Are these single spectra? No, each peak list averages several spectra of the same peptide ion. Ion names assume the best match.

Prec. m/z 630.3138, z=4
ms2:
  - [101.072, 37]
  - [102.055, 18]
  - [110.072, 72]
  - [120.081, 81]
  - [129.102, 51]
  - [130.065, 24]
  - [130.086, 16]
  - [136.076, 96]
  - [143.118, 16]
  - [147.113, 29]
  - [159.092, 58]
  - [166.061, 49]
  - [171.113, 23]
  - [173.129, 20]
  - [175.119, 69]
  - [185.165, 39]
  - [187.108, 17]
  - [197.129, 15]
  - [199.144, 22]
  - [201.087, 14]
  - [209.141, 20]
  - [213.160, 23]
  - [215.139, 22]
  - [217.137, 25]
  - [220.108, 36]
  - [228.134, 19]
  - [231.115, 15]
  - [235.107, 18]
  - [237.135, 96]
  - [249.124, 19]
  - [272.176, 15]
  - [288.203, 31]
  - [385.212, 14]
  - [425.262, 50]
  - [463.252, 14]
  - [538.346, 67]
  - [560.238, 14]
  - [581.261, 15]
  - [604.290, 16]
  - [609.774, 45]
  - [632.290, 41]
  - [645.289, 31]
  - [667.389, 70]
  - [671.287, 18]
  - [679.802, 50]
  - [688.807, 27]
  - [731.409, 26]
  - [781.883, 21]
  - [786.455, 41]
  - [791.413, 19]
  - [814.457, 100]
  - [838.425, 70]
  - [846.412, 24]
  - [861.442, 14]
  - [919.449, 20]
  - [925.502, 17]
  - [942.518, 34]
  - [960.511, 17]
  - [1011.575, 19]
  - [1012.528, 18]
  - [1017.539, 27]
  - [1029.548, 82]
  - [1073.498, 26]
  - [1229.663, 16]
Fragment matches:
175.119 y1+ +R
288.203 y2+ +L
425.262 y3+ +H
538.346 y4+ +L
667.389 y5+ +E
814.457 y6+ +F
942.518 y7+ +Q
1029.548 y8+ +S
1229.663 y10+ +SI
237.135 b2+ +VH
632.290 b6+
581.261 b10++
609.774 b11++ +G
645.289 b12++ +A
688.807 b13++ +S
463.252 y7-NH3++
791.413 y14-H2O++
679.802 b13-H2O++
209.141 a2+
604.290 a6+
101.072 immonium Q
102.055 immonium E
110.072 immonium H
120.081 immonium F
159.092 immonium W
Proposed sequence: VHNSGHWTQNGASISQFELHLR
Posterior probability: 99%
Other contenders: none
Elemental formula: C110H164N36O33 | Theoretical neutral mass: 2517.2262 Da | Matched intensity: 53% | Bond coverage: 14 of 21 | Species: Escherichia coli | Order taken from the database: V1-H2, N3-H6, W7-N10

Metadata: Material from Escherichia coli was analysed. Fragmentation technique: HCD.